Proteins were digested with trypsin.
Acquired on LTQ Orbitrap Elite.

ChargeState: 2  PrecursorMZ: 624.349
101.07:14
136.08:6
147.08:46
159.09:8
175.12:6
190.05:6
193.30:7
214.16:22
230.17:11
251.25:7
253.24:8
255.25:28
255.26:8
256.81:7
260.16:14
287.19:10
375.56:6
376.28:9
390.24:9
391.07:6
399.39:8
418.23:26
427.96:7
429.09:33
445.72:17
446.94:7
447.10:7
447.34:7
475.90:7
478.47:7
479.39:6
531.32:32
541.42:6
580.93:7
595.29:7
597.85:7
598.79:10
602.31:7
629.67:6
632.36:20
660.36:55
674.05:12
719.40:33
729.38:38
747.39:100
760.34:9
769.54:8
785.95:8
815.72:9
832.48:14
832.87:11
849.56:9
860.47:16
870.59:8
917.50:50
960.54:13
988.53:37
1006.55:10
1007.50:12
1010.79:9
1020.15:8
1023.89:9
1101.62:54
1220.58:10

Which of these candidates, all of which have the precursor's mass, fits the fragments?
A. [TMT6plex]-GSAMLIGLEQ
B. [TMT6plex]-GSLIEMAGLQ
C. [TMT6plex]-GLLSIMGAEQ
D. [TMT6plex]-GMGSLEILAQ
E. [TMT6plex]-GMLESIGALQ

Answer: E

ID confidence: firm, 99%
Matched peaks: y1 = 147.08; y2 = 260.16; b1 = 287.19; b2 = 418.23; b3 = 531.32; b4 = 660.36; b5 = 747.39; b6 = 860.47; b7 = 917.50; b8 = 988.53; b9 = 1101.62; b5-H2O = 729.38; a2 = 390.24; a4 = 632.36; a5 = 719.40; a6 = 832.48; a8 = 960.54; imm(Q) = 101.07; cleaved tag = 230.17